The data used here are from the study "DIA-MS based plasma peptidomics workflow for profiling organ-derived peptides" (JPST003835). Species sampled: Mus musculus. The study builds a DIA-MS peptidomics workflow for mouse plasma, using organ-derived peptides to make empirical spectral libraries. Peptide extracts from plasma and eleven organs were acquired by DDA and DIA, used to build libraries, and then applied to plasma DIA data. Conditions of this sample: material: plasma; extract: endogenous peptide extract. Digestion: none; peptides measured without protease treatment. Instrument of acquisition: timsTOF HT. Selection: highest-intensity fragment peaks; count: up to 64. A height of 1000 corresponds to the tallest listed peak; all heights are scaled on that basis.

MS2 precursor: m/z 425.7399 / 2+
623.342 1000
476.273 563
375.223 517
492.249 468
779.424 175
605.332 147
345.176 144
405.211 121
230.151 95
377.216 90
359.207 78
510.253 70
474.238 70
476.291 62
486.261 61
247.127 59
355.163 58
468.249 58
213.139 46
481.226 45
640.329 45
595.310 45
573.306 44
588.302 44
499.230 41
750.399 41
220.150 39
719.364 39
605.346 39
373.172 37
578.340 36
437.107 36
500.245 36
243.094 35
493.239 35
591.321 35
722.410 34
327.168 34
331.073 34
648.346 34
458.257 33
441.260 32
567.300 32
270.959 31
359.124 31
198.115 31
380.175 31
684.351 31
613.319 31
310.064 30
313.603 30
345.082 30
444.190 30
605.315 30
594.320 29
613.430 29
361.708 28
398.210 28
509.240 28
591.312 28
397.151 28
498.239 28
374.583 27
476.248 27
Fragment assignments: 247.13 [y2 +DL], 375.22 [y3 +K], 476.27 [y4 +T], 623.34 [y5 +F], 722.41 [y6 +V], 361.71 [y6++], 779.42 [y7 +G], 476.25 [b5], 719.36 [b7 +KD], 458.26 [y4-H2O], 605.33 [y5-H2O], 230.15 [int. TK], 327.17 [int. TKD-H2O], 345.18 [int. TKD], 359.21 [int. FTK-H2O], 377.22 [int. FTK], 405.21 [int. GVFT]
ID: AGVFTKDL, probability 99%
Mods: none | Calculated monoisotopic mass: 849.4596 Da | Precursor error: +6.6 ppm | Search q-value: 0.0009 | Source protein: Aldehyde dehydrogenase, cytosolic 1 (Aldh1a7, O35945) | Protein positions: 430-437 | Order taken from the database: none